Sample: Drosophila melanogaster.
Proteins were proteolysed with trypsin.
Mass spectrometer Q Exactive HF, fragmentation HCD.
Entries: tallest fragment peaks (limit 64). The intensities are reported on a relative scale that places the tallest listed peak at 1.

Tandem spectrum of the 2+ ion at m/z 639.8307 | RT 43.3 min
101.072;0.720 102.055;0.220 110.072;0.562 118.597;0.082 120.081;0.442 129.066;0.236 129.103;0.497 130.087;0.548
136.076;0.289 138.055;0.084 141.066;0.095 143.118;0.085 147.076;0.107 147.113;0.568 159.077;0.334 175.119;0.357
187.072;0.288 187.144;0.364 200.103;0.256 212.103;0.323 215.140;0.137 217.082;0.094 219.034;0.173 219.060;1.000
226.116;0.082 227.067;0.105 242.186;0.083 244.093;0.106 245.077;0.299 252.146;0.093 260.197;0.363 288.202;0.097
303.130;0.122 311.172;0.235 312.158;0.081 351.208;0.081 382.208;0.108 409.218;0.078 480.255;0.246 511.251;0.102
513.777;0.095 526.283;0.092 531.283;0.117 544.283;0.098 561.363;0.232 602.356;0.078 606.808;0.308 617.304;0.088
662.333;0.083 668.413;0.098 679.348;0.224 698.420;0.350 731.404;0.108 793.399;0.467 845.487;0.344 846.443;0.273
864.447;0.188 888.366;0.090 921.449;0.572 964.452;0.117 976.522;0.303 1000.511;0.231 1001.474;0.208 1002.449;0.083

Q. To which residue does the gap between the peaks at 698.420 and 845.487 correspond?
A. A gap of 147.067 fits phenylalanine (F), residue mass 147.068.

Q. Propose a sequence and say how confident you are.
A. SSQMFHSTLLK (0.99)

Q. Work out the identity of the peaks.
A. 101.072 is imm Q, 110.072 is imm H, 120.081 is imm F, 129.103 is y1-H2O, 130.087 is y1-NH3, 147.076 is a2, 147.113 is y1, 242.186 is y2-H2O, 260.197 is y2, 303.130 is b3, 480.255 is y8-NH3++, 544.283 is y9-NH3++, 561.363 is y5, 698.420 is y6, 845.487 is y7, 888.366 is b8-H2O, 976.522 is y8
Apparently also in the isolation window: EDLGANAQAFSR, charge 2, m/z 639.81; its peaks: 175.119 is y1, 245.077 is b2, 409.218 is y3, 679.348 is y6, 793.399 is y7, 921.449 is y9